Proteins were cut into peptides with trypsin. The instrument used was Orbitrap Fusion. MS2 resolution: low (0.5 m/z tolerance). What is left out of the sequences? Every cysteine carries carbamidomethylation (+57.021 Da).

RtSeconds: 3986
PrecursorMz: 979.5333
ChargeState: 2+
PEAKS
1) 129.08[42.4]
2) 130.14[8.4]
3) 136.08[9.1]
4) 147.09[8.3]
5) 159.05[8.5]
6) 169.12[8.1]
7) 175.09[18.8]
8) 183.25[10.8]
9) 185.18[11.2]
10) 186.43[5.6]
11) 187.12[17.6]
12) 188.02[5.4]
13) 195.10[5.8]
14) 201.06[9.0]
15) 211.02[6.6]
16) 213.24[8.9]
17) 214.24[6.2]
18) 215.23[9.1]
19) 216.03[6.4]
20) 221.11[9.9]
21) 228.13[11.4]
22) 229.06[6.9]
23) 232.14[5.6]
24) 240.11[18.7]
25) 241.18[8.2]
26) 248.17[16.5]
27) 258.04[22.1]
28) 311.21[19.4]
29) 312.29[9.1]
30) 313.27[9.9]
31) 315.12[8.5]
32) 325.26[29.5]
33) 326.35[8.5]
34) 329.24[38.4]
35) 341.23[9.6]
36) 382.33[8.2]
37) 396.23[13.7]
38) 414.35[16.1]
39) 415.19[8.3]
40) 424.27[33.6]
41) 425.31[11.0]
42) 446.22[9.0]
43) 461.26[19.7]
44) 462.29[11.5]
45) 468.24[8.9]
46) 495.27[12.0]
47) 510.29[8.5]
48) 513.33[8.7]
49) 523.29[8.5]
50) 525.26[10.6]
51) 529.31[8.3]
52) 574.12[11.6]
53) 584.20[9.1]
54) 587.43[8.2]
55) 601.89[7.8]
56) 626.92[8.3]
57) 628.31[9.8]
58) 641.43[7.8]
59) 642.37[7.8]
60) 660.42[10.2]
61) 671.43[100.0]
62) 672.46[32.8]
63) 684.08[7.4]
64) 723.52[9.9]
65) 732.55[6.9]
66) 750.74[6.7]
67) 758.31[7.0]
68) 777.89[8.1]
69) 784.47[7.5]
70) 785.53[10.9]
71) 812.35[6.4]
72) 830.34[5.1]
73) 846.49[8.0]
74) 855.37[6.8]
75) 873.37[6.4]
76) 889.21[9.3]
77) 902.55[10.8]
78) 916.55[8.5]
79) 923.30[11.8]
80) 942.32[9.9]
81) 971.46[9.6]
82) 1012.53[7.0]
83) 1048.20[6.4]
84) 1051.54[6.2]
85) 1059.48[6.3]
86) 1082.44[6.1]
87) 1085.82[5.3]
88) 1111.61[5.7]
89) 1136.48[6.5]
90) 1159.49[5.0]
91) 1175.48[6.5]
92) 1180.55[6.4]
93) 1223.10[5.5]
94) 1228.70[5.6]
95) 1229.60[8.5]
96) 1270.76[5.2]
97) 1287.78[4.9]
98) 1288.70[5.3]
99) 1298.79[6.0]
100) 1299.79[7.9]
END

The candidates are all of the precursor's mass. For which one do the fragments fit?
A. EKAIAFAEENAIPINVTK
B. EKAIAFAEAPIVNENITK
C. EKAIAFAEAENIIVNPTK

Answer: A

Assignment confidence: 99%
Annotation: 671.43 -> y6; 129.08 -> y1-H2O; 329.24 -> b3; 424.27 -> b4-H2O; 672.46 -> y6 iso1; 258.04 -> b2; 461.26 -> y4; 311.21 -> b3-H2O; 240.11 -> b2-H2O; 248.17 -> y2; 414.35 -> a4; 495.27 -> b5-H2O; 660.42 -> b6; 723.52 -> y13 2+; 971.46 -> b9-H2O; 513.33 -> b5; 147.09 -> y1; 784.47 -> y7; 1298.79 -> y12; 1270.76 -> b12-NH3; 1287.78 -> b12